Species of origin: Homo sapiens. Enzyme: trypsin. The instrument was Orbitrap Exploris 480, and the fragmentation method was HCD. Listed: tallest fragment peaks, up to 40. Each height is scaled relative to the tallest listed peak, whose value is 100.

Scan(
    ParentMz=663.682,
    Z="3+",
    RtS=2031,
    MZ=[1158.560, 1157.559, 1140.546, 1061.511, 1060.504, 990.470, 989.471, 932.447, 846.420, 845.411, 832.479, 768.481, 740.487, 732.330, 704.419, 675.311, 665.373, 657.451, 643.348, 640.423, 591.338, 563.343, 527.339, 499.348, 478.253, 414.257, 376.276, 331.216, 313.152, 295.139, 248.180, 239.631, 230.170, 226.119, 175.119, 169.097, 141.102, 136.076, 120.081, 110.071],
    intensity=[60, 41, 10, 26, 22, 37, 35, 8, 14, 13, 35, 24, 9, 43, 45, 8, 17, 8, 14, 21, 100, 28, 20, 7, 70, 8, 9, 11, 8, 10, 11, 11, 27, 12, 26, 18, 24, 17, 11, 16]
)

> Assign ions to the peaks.
y1 (175.12), y5 (675.31), y6 (732.33), y7 (845.41), y8 (932.45), y9 (989.47), y10 (1060.50), y11 (1157.56), b1 (331.22), b2 (478.25), b3 (591.34), b4 (704.42), b5 (832.48), b2-CH4SO (414.26), b3-CH4SO (527.34), b4-CH4SO (640.42), b5-CH4SO (768.48), a3 (563.34), internal PA-CO (141.10), internal PA (169.10), internal QP (226.12), internal PAGS (313.15), imm(Y) (136.08), whole tag (230.17), y7 13C (846.42), y9 13C (990.47), y10 13C (1061.51)

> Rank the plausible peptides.
(tmt)-TM(ox)LLQPAGSLGSYSYR (firm)